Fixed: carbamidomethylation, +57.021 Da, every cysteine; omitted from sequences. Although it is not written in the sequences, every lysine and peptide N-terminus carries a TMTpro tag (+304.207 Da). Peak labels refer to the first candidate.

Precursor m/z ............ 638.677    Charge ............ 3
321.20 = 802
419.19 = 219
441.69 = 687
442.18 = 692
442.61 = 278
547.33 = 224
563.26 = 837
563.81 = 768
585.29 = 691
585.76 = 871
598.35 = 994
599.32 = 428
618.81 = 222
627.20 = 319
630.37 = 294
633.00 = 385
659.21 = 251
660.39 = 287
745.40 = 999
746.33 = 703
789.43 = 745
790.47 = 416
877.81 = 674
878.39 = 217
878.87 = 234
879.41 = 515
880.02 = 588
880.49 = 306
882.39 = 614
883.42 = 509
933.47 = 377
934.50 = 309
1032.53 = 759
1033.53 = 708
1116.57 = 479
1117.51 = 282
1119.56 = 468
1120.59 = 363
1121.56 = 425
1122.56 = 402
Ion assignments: 598.35 y5, 745.40 y6, 882.39 y7, 442.18 y7 2+, 563.26 y10 2+, 419.19 y11 3+, 547.33 b2, 660.39 b3, 789.43 b4, 933.47 b6, 1032.53 b7, 585.76 b8 2+, 659.21 b9 2+, 618.81 y11-H2O 2+, 633.00 precursor-H2O 3+, 599.32 y5 isotope, 790.47 b4 isotope
Candidate: ELLESGVHFGHQTR
P(correct): 99%
Elemental formula: C78[13C]7H133N23[15N]2O25
Theoretical neutral mass: 1913.0080 Da
Explained intensity: 46%
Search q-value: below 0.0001
Protein: Small ribosomal subunit protein uS2 (rpsB, A0A291QG86)
Observed mass: 1913.009 Da

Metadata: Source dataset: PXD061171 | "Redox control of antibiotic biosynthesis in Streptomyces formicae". Sample species: Streptomyces formicae. Recorded for this sample: material: whole-cell biomass; medium: SFM agar; time: 5 days growth. Proteins were cut into peptides with trypsin. Note that the data were acquired on Orbitrap Eclipse with CID fragmentation. Fragment tolerance: 0.5 m/z.